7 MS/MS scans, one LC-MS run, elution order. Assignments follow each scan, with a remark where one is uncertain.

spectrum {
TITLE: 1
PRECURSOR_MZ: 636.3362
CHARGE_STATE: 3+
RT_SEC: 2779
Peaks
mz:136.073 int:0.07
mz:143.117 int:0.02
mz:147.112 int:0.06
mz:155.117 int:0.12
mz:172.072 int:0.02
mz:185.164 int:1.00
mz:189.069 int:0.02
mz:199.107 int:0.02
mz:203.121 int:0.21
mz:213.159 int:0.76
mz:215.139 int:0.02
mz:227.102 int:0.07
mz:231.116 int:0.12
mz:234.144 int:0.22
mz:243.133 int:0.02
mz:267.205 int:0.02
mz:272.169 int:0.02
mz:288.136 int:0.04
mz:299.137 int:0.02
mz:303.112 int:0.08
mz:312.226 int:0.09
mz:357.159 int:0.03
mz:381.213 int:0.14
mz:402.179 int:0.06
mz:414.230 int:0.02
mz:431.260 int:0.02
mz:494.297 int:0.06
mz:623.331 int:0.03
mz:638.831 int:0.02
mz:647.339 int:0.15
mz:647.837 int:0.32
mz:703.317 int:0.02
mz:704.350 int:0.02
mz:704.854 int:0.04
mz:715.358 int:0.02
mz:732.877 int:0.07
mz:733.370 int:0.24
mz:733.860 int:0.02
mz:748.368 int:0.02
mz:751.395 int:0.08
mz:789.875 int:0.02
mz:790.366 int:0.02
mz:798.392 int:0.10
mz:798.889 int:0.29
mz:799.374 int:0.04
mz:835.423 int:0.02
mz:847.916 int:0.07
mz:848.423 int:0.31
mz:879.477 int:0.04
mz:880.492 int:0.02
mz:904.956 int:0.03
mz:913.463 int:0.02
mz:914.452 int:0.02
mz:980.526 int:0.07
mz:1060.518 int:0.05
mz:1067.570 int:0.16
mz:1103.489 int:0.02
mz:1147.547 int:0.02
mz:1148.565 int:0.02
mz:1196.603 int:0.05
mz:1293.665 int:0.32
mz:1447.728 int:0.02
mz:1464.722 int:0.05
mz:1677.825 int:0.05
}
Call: VLVMGNPESTKQELFSK
P(correct): 0.99
Also possible: none in contention
Precursor error: -0.1 ppm; Protein: Uncharacterized protein (SMACR_08935, A0A8S8ZPW9); Measured neutral mass: 1905.987 Da
Peaks accounted for: 147.112 is y1; 172.072 is internal GN; 185.164 is a2; 189.069 is internal MG; 199.107 is internal PE-CO; 203.121 is internal VM-CO; 213.159 is b2; 215.139 is internal EL-CO; 227.102 is internal PE; 231.116 is internal VM; 234.144 is y2; 243.133 is internal EL; 288.136 is internal VMG; 303.112 is internal MGN; 312.226 is b3; 381.213 is y3; 402.179 is internal VMGN; 494.297 is y4; 623.331 is y5; 638.831 is y11-NH3 2+; 647.339 is y11 2+; 704.350 is y12 2+; 732.877 is y13 2+; 751.395 is y6; 789.875 is y14-NH3 2+; 798.392 is y14 2+; 847.916 is y15 2+; 879.477 is y7; 980.526 is y8; 1067.570 is y9; 1196.603 is y10; 1293.665 is y11; 1447.728 is y13-NH3; 1464.722 is y13; 1677.825 is y15-NH3

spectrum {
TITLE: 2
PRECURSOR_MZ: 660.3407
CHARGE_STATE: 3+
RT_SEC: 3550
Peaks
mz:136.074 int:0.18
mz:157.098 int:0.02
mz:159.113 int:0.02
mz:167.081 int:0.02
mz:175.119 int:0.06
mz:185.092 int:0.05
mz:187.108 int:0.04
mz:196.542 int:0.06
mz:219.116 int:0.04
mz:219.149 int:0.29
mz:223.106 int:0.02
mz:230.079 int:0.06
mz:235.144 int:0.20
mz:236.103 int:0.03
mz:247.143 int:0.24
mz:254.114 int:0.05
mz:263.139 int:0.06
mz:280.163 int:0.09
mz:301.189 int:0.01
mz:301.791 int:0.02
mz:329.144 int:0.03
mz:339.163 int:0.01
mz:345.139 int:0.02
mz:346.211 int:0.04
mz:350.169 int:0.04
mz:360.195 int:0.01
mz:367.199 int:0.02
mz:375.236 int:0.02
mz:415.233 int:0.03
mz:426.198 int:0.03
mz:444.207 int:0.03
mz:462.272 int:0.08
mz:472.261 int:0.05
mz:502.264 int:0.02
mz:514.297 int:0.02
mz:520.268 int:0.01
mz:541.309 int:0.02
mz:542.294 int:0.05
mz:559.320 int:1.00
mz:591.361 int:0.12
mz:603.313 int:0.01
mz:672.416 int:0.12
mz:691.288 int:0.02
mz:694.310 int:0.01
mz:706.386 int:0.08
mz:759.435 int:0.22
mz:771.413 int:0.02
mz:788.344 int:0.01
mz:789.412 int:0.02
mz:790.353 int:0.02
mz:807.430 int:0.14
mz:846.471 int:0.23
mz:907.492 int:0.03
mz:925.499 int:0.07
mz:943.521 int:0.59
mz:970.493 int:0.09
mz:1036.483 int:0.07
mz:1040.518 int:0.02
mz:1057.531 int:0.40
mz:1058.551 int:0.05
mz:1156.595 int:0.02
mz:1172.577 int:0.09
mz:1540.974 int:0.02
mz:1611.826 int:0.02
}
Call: FVVSSTSVNDPSSLPSSLR
P(correct): 0.99
Also possible: none in contention
Precursor error: -0.2 ppm; Protein: Bilirubin oxidase (SMACR_07604, A0A8S9A408); Measured neutral mass: 1978.000 Da
Peaks accounted for: 157.098 is internal PS-CO; 159.113 is internal VS-CO; 167.081 is internal PS-H2O; 175.119 is y1; 185.092 is internal PS; 187.108 is internal VS; 219.149 is a2; 230.079 is internal ND; 247.143 is b2; 280.163 is y5 2+; 329.144 is internal VND; 346.211 is b3; 375.236 is y3; 415.233 is b4-H2O; 426.198 is internal VNDP; 462.272 is y4; 472.261 is y9 2+; 502.264 is b5-H2O; 520.268 is b5; 541.309 is y5-H2O; 542.294 is y5-NH3; 559.320 is y5; 603.313 is b6-H2O; 672.416 is y6; 759.435 is y7; 789.412 is b8-H2O; 807.430 is b8; 846.471 is y8; 925.499 is y9-H2O; 943.521 is y9; 1036.483 is b10; 1040.518 is y10-H2O; 1058.551 is y10; 1172.577 is y11

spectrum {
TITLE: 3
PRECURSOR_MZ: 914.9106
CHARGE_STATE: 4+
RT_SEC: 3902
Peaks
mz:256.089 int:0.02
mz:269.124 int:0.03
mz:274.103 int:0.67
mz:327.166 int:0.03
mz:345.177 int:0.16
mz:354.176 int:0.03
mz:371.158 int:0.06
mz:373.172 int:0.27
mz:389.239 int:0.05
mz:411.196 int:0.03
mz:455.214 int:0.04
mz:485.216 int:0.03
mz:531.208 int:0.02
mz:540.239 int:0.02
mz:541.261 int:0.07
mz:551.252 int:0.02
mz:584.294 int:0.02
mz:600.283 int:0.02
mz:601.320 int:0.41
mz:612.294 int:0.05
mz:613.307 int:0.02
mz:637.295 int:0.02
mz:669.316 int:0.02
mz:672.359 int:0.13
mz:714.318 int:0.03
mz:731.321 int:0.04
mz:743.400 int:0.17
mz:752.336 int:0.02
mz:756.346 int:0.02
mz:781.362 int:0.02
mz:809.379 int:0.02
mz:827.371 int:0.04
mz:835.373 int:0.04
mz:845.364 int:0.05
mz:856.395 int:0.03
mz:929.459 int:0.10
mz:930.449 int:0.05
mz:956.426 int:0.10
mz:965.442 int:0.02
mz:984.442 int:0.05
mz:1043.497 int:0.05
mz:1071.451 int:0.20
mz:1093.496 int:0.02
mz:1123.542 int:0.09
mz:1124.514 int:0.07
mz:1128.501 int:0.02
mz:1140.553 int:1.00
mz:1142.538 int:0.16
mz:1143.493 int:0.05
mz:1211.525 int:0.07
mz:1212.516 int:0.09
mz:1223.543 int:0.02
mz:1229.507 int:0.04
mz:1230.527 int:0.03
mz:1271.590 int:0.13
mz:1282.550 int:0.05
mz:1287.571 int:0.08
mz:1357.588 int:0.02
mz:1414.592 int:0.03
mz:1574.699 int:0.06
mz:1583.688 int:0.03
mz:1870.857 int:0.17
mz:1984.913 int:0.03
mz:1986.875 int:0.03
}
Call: SDAVPTGDGLAGSAEDASAGGPAGAGM[Oxidation]VMPNGEAAPDLEK
P(correct): 0.80
Also possible: SDAVPTGDGLAGSAEDASAGGPAGAGMVM[Oxidation]PNGEAAPDLEK (0.10)
Protein: Uncharacterized protein (SMACR_08579, A0A8S8ZXX0); Measured neutral mass: 3655.613 Da
Peaks accounted for (first sequence): 256.089 is b3-H2O; 269.124 is internal PNG; 274.103 is b3; 345.177 is a4; 354.176 is internal PAGAG; 371.158 is internal PTGD; 373.172 is b4; 389.239 is y3; 455.214 is internal PDLE; 540.239 is internal PNGEAA; 541.261 is internal PTGDGL; 584.294 is y5-NH3; 601.320 is y5; 672.359 is y6; 743.400 is y7; 929.459 is y9; 984.442 is y21-NH3 2+; 1043.497 is y10; 1123.542 is y11-NH3; 1128.501 is b13; 1140.553 is y11; 1271.590 is y12; 1574.699 is y15; 1583.688 is b18-H2O; 1870.857 is y19; 1984.913 is y21

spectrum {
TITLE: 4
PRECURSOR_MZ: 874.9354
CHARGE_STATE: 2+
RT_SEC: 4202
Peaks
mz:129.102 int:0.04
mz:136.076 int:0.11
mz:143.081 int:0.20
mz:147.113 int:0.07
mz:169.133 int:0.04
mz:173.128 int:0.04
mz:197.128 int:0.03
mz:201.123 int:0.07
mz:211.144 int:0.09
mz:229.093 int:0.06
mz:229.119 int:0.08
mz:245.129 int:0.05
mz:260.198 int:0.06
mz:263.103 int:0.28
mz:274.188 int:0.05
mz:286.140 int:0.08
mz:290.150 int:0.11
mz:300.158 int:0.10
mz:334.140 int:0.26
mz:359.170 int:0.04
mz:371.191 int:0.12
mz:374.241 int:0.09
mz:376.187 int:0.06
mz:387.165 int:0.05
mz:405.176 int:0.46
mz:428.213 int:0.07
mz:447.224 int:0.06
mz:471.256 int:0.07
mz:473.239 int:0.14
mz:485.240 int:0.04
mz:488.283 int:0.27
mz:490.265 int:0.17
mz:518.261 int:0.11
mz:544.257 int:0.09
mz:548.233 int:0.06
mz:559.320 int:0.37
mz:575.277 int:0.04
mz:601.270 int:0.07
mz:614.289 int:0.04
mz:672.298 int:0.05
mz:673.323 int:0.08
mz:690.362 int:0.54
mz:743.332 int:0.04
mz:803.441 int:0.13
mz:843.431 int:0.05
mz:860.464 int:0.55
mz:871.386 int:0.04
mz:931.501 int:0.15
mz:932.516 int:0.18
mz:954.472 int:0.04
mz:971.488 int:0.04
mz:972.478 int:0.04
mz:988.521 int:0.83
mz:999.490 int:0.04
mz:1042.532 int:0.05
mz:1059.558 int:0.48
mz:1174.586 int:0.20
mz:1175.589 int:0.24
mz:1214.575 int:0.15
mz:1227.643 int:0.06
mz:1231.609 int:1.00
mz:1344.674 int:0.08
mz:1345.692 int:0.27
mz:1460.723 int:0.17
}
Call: AAFDLGDAGAGIMANNLK
P(correct): 0.99
Also possible: none in contention
Precursor error: -0.0 ppm; Protein: Amine oxidase (SMACR_08598, A0A8S8ZVK4); Measured neutral mass: 1747.856 Da
Peaks accounted for: 129.102 is y1-H2O; 143.081 is b2; 147.113 is y1; 201.123 is internal DL-CO; 229.093 is internal NN; 229.119 is internal DL; 260.198 is y2; 263.103 is internal FD; 286.140 is internal DLG; 290.150 is b3; 334.140 is internal AFD; 374.241 is y3; 376.187 is internal FDL; 387.165 is b4-H2O; 405.176 is b4; 447.224 is internal AFDL; 471.256 is y4-NH3; 488.283 is y4; 490.265 is a5; 518.261 is b5; 559.320 is y5; 575.277 is b6; 672.298 is b7-H2O; 690.362 is y6; 743.332 is b8-H2O; 803.441 is y7; 843.431 is y8-NH3; 860.464 is y8; 871.386 is b10-H2O; 931.501 is y9; 971.488 is y10-NH3; 988.521 is y10; 1042.532 is y11-NH3; 1059.558 is y11; 1174.586 is y12; 1175.589 is y12 isotope; 1214.575 is y13-NH3; 1231.609 is y13

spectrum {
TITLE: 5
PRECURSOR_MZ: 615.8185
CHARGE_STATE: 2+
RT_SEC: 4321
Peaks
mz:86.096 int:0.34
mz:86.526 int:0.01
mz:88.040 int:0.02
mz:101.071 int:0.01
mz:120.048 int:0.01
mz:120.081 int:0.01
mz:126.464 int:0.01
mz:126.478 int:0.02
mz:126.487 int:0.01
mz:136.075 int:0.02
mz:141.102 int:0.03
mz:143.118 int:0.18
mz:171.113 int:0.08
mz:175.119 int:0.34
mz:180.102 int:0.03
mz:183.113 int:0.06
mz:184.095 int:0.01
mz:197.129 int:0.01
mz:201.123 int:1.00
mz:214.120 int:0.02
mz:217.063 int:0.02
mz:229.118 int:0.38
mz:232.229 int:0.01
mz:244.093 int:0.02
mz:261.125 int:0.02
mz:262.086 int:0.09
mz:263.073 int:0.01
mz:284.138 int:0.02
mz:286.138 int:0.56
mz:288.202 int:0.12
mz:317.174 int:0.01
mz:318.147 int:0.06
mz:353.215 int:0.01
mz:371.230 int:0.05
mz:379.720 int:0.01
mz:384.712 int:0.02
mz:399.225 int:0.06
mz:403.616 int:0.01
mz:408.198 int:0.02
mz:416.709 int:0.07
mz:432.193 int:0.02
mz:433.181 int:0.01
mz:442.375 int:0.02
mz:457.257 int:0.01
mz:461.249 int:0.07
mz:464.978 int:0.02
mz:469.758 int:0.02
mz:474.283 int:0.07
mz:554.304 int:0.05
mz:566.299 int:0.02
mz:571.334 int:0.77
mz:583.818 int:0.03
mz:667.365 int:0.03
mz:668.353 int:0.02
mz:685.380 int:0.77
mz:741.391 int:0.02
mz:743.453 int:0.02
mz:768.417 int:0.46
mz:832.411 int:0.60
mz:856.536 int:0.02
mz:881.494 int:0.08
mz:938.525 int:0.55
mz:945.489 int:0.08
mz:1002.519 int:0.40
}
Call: DLGLM[Oxidation]NPWLR
P(correct): 0.99
Also possible: none in contention
Precursor error: -0.2 ppm; Protein: Carbonic anhydrase (cas2, C1L336); Measured neutral mass: 1229.622 Da
Peaks accounted for: 86.096 is imm. L/I; 88.040 is a1; 143.118 is internal LG-CO; 171.113 is internal LG; 175.119 is y1; 201.123 is a2; 229.118 is b2; 261.125 is internal LM[Oxidation]; 262.086 is internal M[Oxidation]N; 284.138 is internal PW; 286.138 is b3; 288.202 is y2; 318.147 is internal GLM[Oxidation]; 371.230 is a4; 384.712 is y6-CH4SO 2+; 399.225 is b4; 408.198 is y6-NH3 2+; 416.709 is y6 2+; 432.193 is internal GLM[Oxidation]N; 457.257 is y3-NH3; 474.283 is y3; 554.304 is y4-NH3; 571.334 is y4; 583.818 is p-CH4SO 2+; 668.353 is y5-NH3; 685.380 is y5; 768.417 is y6-CH4SO; 832.411 is y6; 881.494 is y7-CH4SO; 945.489 is y7; 1002.519 is y8

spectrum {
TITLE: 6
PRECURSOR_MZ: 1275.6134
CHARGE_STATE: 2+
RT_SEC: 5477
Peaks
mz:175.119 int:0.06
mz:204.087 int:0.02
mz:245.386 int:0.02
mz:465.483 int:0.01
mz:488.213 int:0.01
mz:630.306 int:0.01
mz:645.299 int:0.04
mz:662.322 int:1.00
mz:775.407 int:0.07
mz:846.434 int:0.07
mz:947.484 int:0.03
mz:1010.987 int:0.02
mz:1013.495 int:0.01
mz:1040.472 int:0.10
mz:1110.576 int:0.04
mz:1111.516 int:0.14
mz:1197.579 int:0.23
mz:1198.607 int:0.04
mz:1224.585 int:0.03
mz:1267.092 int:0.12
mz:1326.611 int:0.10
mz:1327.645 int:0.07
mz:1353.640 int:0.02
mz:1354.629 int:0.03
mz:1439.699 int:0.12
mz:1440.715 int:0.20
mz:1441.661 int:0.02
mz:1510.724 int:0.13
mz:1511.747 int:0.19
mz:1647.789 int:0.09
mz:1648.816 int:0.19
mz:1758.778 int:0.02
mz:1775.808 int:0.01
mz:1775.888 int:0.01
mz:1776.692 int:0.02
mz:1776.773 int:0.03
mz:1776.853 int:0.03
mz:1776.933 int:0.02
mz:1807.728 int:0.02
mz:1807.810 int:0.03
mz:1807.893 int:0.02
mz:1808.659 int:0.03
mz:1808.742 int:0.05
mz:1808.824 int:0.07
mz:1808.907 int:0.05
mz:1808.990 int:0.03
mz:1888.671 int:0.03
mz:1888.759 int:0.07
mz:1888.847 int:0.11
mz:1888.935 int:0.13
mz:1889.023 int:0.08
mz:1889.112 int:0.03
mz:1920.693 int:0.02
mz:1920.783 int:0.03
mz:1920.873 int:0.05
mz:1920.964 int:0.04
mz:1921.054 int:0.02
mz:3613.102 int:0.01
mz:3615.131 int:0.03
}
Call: ASSGLDVLC[Carbamidomethyl]HALESYTAIPFNER
P(correct): 0.99
Also possible: none in contention
Precursor error: -3.8 ppm; Protein: hydroxyacid-oxoacid transhydrogenase (SMACR_00662, A0A8S8ZY61); Measured neutral mass: 2549.212 Da
Peaks accounted for: 175.119 is y1; 488.213 is internal DVLC[Carbamidomethyl]; 630.306 is b7; 645.299 is y5-NH3; 662.322 is y5; 775.407 is y6; 846.434 is y7; 947.484 is y8; 1040.472 is b10; 1110.576 is y9; 1111.516 is b11; 1197.579 is y10; 1224.585 is b12; 1267.092 is p-NH3 2+; 1326.611 is y11; 1353.640 is b13; 1439.699 is y12; 1440.715 is y12 isotope; 1510.724 is y13; 1647.789 is y14; 1775.808 is b17; 1807.810 is y15; 1888.935 is b18; 1920.964 is y16

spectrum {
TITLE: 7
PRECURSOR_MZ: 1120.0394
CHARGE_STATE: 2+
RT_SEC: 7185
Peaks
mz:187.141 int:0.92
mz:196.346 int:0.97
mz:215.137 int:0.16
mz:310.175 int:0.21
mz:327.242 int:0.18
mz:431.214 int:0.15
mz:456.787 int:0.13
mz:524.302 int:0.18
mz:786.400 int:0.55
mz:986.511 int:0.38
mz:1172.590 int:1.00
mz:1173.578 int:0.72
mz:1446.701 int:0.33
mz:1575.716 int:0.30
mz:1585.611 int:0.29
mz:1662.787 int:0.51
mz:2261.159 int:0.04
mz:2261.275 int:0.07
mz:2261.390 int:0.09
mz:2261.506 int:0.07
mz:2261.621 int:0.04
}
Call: TLTDFSEC[Carbamidomethyl]IWTVFDTIYK
P(correct): 0.90
Also possible: none in contention
Precursor error: +3.9 ppm; Protein: Carbohydrate esterase family 16 protein (SMACR_00985, A0A8S8ZHI1); Measured neutral mass: 2238.064 Da
Peaks accounted for: 187.141 is a2; 215.137 is b2; 310.175 is y2; 431.214 is b4; 524.302 is y4; 786.400 is y6; 986.511 is y8; 1172.590 is y9

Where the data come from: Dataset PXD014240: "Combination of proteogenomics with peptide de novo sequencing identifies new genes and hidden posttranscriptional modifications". The sample was sourced from Sordaria macrospora. Peptides were produced with trypsin as the protease.